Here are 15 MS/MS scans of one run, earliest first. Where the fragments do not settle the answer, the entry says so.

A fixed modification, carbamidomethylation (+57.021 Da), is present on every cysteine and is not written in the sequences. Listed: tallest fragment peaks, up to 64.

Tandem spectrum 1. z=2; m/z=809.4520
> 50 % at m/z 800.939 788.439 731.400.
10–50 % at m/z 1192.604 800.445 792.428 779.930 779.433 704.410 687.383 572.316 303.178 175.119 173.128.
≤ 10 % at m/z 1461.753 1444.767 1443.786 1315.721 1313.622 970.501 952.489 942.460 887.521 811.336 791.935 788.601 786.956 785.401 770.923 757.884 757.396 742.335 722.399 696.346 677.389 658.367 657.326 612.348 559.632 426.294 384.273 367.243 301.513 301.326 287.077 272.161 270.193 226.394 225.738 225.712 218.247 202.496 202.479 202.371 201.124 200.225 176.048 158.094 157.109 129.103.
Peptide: RIRPAAPAAPGAGEAGR, probability 90%
Mods: none; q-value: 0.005
Matched peaks:
800.939: parent-NH3++
731.400: y16++
800.445: parent-H2O++
175.119: y1
303.178: y3
1192.604: y14
1444.767: y16-NH3
157.109: y1-H2O
426.294: b3
658.367: b14++
722.399: b16++
1315.721: b14
270.193: b2
158.094: y1-NH3
785.401: y9
887.521: b9-NH3
1443.786: b16
367.243: int(IRP)
696.346: y8-H2O

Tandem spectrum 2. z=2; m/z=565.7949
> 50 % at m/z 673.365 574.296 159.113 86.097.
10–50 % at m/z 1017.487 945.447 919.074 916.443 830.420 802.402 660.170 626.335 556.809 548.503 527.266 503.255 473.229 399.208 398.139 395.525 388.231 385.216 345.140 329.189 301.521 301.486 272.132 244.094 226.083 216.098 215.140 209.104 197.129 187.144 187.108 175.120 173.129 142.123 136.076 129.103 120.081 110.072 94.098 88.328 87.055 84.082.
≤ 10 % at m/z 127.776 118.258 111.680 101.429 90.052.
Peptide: ITNEVADVNR, probability 99%
Mods: none; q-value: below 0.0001; Protein match: GMP synthase [glutamine-hydrolyzing] (guaA, A0ABY6IA81); Taxon: Streptomyces peucetius
Matched peaks:
86.097: Imm-L/I
574.296: y5
673.365: y6
388.231: y3
916.443: y8
187.144: a2
175.120: y1
802.402: y7
216.098: int(TN)
226.083: int(NE-H2O)
244.094: int(NE)
197.129: b2-H2O
345.140: int(TNE)
1017.487: y9
215.140: b2
272.132: y2-NH3
503.255: y4
87.055: Imm-N

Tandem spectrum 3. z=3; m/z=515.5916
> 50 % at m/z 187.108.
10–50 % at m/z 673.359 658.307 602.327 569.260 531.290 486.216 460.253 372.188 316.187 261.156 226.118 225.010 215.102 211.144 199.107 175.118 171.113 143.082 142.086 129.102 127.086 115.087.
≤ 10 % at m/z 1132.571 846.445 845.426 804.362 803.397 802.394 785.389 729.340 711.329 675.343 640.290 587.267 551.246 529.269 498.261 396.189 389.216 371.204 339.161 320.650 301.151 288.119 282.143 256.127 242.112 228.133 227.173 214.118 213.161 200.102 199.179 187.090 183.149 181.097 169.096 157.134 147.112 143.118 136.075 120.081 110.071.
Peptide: DVPTTGETAAAAAQNK, probability 99%
Mods: none; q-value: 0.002
Matched peaks:
187.108: a2
602.327: y6
531.290: y5
129.102: y1-H2O
460.253: y4
261.156: y2
673.359: y7
372.188: y3-NH3
215.102: b2
214.118: int(AAA)
587.267: int(PTTGET)
371.204: y3-H2O
147.112: y1
1132.571: y12
389.216: y3
288.119: int(TGE)

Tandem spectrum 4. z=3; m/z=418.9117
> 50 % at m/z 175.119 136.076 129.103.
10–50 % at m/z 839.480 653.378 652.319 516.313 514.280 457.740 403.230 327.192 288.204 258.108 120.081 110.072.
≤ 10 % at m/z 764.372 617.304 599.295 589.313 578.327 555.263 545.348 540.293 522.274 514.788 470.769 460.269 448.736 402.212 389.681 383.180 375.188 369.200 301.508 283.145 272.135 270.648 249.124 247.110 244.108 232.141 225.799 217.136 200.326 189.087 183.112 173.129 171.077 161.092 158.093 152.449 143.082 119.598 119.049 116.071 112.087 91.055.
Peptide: VKSTSVHIDRL, probability 99%
Mods: none; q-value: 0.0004
Matched peaks:
110.072: Imm-H
653.378: y5
327.192: y5++
516.313: y4
403.230: y3
514.280: y9++
288.204: y2
839.480: y7
112.087: Imm-R-NH3
375.188: int(STSV)
470.769: y8++
578.327: y10++
Looks chimeric with: YFEARPYPPGEHGR [z=4] - y1 175.119, y2 232.141, y3 369.200, y5 555.263, y6 652.319, b6 764.372

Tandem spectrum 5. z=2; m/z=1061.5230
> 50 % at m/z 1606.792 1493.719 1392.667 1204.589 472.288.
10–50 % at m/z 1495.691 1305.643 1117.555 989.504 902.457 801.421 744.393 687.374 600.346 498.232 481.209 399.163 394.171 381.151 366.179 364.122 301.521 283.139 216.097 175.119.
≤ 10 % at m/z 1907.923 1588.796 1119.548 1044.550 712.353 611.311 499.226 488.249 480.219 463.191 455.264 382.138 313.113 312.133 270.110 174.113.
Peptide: SQGGSVLTSTSQSTGGSGAPTVR, probability 99%
Mods: none; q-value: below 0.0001
Matched peaks:
1493.719: y16
1392.667: y15
472.288: y4
1606.792: y17
1204.589: y13
989.504: y11
1305.643: y14
801.421: y9
175.119: y1
1117.555: y12
600.346: y6
498.232: b6-H2O
216.097: b2
744.393: y8
399.163: b5-H2O
902.457: y10
687.374: y7
712.353: b8-H2O
611.311: b7-H2O
1588.796: y17-H2O
312.133: b4-H2O
313.113: b4-NH3
455.264: y4-NH3

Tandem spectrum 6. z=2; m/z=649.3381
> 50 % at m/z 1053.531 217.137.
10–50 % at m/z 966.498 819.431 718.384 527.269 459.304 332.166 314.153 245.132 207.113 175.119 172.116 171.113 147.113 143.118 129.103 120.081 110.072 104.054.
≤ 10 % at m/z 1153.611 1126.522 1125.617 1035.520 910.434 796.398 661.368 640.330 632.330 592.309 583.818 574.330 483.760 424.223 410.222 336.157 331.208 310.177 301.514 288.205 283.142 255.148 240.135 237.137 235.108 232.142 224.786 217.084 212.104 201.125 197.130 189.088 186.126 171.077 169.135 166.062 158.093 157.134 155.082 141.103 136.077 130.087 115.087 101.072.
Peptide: MISFTGSDKVGR, probability 90%
Mods: none; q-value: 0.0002
Matched peaks:
217.137: a2
1053.531: y10
718.384: y7
819.431: y8
245.132: b2
175.119: y1
966.498: y9
459.304: y4
120.081: Imm-F
207.113: int(SF-CO)
104.054: Imm-M
527.269: y10++
332.166: b3
314.153: b3-H2O
232.142: y2
410.222: y8++
661.368: y6
483.760: y9++
201.125: int(IS)
336.157: int(SFT)
158.093: y1-NH3
1035.520: y10-H2O
235.108: int(SF)
583.818: y11++
574.330: y5
331.208: y3
640.330: parent-H2O++

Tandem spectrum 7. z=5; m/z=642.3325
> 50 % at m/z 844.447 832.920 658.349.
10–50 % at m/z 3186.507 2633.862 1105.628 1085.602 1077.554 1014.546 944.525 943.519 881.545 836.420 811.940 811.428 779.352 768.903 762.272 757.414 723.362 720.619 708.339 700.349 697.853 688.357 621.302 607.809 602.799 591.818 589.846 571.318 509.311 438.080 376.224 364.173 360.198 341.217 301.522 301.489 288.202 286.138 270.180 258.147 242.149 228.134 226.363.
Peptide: TDLQPRPIDAADHLGAAAPDHTGRGSAVEIR, probability 60%; or other, probability 40%
Matched peaks:
832.920: y17++
288.202: y2
591.818: y11++
242.149: int(LGA)
944.525: y9
768.903: y15++
1077.554: y22-H2O++
697.853: y13++
836.420: b16++
Looks chimeric with: VVAAVSVSGPIER [z=2] - b3 270.180, b4 341.217, y5 571.318, y6 658.349, y7 757.414, y8 844.447, y9 943.519

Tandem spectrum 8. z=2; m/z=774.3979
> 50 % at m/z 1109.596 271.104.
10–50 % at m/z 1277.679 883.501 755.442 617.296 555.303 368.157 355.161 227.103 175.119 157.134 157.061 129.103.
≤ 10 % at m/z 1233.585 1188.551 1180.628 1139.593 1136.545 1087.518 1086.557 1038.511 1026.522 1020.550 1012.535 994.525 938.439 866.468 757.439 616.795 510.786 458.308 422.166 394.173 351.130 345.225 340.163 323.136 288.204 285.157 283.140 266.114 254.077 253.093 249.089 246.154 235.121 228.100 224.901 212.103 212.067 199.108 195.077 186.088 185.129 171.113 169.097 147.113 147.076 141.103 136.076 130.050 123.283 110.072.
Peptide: [Acetyl]-NNPAPEQPAELVAR, probability 99%
Mods: acetylation on the N-terminus; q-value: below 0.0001
Matched peaks:
1109.596: y10
271.104: b2
755.442: y7
368.157: b3
355.161: int(PEQ)
157.061: b1
175.119: y1
883.501: y8
555.303: y10++
227.103: int(PE)
1277.679: y12
169.097: int(PA)
422.166: b4-NH3
212.103: int(NP)
351.130: b3-NH3
199.108: int(PE-CO)
254.077: b2-NH3
458.308: y4
141.103: int(PA-CO)
340.163: a3
1180.628: y11
253.093: b2-H2O
1012.535: y9
171.113: int(VA)
246.154: y2
283.140: int(NPA)
866.468: y8-NH3
345.225: y3
994.525: y9-H2O

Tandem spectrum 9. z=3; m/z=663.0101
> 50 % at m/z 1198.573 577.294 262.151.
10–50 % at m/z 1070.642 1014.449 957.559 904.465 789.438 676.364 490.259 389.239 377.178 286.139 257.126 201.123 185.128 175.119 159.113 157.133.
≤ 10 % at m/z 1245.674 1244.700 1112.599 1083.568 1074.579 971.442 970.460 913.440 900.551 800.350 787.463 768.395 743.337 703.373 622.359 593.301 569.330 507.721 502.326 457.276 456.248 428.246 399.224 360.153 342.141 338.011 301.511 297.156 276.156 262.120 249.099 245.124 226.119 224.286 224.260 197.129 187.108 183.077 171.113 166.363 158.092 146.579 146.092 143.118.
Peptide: ALYEEHGLGLDIVSIDSR, probability 99%
Mods: none; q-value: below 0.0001; Protein match: Thioesterase family protein (OGH68_27430, A0ABY6ICU6); Taxon: Streptomyces peucetius
Matched peaks:
262.151: y2
577.294: y5
1198.573: b11
676.364: y6
157.133: a2
175.119: y1
185.128: b2
201.123: int(SI)
286.139: int(GLD)
904.465: y8
159.113: int(VS-CO)
377.178: y3
490.259: y4
970.460: b9
360.153: y3-NH3
399.224: int(LGLD)
187.108: int(VS)
800.350: b7
143.118: int(GL-CO)
171.113: int(GL)
913.440: b8
1074.579: y10
158.092: y1-NH3
743.337: b6
245.124: y2-NH3

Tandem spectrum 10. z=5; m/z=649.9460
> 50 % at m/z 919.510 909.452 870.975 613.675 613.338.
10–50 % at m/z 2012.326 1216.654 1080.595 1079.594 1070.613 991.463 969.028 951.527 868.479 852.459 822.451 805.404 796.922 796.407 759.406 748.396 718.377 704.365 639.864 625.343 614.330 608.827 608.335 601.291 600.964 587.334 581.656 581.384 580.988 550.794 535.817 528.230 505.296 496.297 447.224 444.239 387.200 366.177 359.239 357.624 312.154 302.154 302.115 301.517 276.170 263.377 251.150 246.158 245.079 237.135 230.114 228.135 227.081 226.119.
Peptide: WGQTAFDEFKVVPPGTGIVHQVNIEHLAR, probability 90%
Mods: none; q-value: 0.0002; Protein match: Aconitate hydratase (acnA, A0ABY6IE04); Taxon: Streptomyces peucetius
Matched peaks:
919.510: y17++
613.675: y17+++ 13C
870.975: y16++
909.452: b17++
613.338: y17+++
496.297: y4
625.343: y5
1216.654: y10
608.827: y10++
1080.595: y9 13C
951.527: y8
1079.594: y9
852.459: y7
822.451: y15++
251.150: int(HL)
969.028: y18++
230.114: int(QT)
359.239: y3
580.988: y16+++
245.079: int(DE)
276.170: int(FK)
228.135: int(QV)
246.158: y2
237.135: int(VH)

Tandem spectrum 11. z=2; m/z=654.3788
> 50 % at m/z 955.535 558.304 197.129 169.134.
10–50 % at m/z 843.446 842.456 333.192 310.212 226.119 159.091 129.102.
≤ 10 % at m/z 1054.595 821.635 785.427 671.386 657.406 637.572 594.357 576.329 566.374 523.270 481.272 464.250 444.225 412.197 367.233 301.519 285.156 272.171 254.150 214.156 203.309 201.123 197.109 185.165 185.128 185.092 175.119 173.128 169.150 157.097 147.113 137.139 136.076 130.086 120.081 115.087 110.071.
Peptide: GVPVLGNLPQWK, probability 99%
Mods: none; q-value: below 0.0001
Matched peaks:
169.134: int(VP-CO)
955.535: y8
197.129: int(VP)
558.304: y4
842.456: y7
129.102: a2
333.192: y2
226.119: int(PQ)
159.091: Imm-W
310.212: int(PVL)
1054.595: y9
254.150: b3
367.233: int(PVLG)
576.329: y10++
147.113: y1
671.386: y5
785.427: y6
412.197: int(PQW)
285.156: int(LGN)
130.086: y1-NH3
444.225: y3-NH3
594.357: int(PVLGNL)
157.097: b2

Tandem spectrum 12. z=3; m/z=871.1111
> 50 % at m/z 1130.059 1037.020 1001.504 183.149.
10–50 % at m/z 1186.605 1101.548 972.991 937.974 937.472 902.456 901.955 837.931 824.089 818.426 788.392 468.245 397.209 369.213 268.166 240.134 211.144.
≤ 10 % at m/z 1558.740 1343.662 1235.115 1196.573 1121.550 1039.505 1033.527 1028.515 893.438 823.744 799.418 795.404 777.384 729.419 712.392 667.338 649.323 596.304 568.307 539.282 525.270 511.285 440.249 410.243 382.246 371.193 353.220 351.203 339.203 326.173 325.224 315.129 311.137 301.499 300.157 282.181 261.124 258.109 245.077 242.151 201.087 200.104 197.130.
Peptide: AAPLGEAGAAQVGSAFYSFSPAMVRR, probability 90%
Mods: none; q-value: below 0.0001
Matched peaks:
1130.059: y22++
183.149: int(PL-CO)
1037.020: y20++
1001.504: y19++
211.144: int(PL)
397.209: int(PLGE)
937.472: b11
1186.605: y23++
268.166: int(PLG)
240.134: b3
788.392: y14++
1101.548: y21++
972.991: y18++
902.456: y16++ 13C
468.245: int(PLGEA)
837.931: y15++
901.955: y16++
1235.115: y24++
258.109: int(GEA)
339.203: int(APLG)
200.104: int(AQ)
539.282: b6
1558.740: y14-NH3
1121.550: y22-NH3++
893.438: y16-NH3++
282.181: int(APL)
799.418: y7-NH3
1033.527: y9-NH3
1196.573: y10-NH3
667.338: b8
1343.662: y11-NH3
712.392: y6-NH3
382.246: a5
201.087: int(EA)
525.270: int(PLGEAG)
353.220: b4
511.285: a6
300.157: int(LGE)
1028.515: y20-NH3++
315.129: int(GEAG)
649.323: b8-H2O
371.193: int(LGEA)
311.137: int(FY)
410.243: b5
729.419: y6
325.224: a4

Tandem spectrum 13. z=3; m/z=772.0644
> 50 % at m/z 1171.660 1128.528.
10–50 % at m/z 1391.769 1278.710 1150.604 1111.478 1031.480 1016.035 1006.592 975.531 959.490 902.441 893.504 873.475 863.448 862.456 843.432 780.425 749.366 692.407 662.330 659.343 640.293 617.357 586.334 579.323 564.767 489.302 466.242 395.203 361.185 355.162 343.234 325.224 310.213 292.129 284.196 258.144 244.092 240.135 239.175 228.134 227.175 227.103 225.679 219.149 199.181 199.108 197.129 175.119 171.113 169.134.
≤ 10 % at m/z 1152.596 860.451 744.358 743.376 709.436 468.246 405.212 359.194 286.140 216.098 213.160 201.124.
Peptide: VFNTLGEVLNVPEENANIGER, probability 90%
Mods: none; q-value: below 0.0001
Matched peaks:
1128.528: y10
175.119: y1
564.767: y10++
902.441: y8
361.185: b3
843.432: b8-NH3
662.330: y12-H2O++
1031.480: y9
659.343: y6
219.149: a2
744.358: b7-NH3
286.140: y5-NH3++
860.451: b8
743.376: b7-H2O
Looks chimeric with: AVIIGDPEQIKSEELLLAYGR [z=3] - b2 171.113, b3 284.196, y3 395.203, y4 466.242, y5 579.323, y6 692.407, y10 1150.604, y11 1278.710

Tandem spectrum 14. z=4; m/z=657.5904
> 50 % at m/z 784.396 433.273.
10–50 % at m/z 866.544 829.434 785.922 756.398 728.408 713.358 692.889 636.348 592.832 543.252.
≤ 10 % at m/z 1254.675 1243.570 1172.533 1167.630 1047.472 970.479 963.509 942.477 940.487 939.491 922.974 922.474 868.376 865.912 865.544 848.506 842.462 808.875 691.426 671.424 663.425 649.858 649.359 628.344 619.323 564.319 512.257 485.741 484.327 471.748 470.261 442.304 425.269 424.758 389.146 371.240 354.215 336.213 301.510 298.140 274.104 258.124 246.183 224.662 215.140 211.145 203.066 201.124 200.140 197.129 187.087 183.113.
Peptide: DREAALGAWSDALSGFDGPARLPVR, probability 99%
Mods: none; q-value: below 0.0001
Matched peaks:
433.273: y8++
784.396: b8
636.348: y12++
728.408: y14++
692.889: y13++
756.398: a8
592.832: y11++
713.358: b7
785.922: y15++
829.434: y16++
543.252: b5
1172.533: b11
274.104: int(SDA)
922.974: y17++ 13C
203.066: int(SD)
848.506: y8-NH3
371.240: y3
201.124: int(LS)
970.479: b9
485.741: b9++
865.544: y8
197.129: int(PV)
922.474: y17++
484.327: y4
942.477: a9
424.758: y8-NH3++
258.124: int(AW)
389.146: int(WSD)
1243.570: b12
211.145: int(LP)
564.319: y10++
1167.630: y11-NH3
183.113: int(LS-H2O)
354.215: y3-NH3

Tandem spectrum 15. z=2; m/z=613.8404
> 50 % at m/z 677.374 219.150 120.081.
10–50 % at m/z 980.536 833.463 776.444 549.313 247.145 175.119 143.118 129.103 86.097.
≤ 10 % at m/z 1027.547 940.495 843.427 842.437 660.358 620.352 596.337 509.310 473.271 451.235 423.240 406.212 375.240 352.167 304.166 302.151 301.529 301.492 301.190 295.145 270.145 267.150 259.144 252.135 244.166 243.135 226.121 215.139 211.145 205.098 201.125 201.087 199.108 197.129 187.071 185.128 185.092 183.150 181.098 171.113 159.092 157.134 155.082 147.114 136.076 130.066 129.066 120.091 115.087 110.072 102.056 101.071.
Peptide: VFFGVGAGGLFR, probability 99%
Mods: none; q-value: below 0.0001; Protein match: Protein phosphatase 2C domain-containing protein (OGH68_29745, A0ABY6IHC3); Taxon: Streptomyces peucetius
Matched peaks:
120.081: Imm-F
677.374: y7
219.150: a2
86.097: Imm-L/I
980.536: y10
833.463: y9
247.145: b2
175.119: y1
549.313: y5
143.118: int(GL-CO)
776.444: y8
267.150: int(FF-CO)
171.113: int(GL)
205.098: int(FG)
620.352: y6
295.145: int(FF)
304.166: int(FGV)
352.167: int(FFG)
129.066: int(GA)
101.071: int(GA-CO)
660.358: b7-H2O
451.235: b4
423.240: a4

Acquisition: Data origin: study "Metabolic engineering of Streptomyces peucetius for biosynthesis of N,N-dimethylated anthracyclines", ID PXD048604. Taxon: Streptomyces peucetius subsp. caesius. Biomass lysed in SDS buffer, chloroform-methanol precipitation, RapiGest, DTT/iodoacetamide, trypsin digestion, StageTip C18 desalting; nanoLC (HSS T3 C18) on Q Exactive HF, positive DDA, MaxQuant LFQ. Peptides were generated by digestion with trypsin. How were the spectra acquired? On Q Exactive HF, using HCD.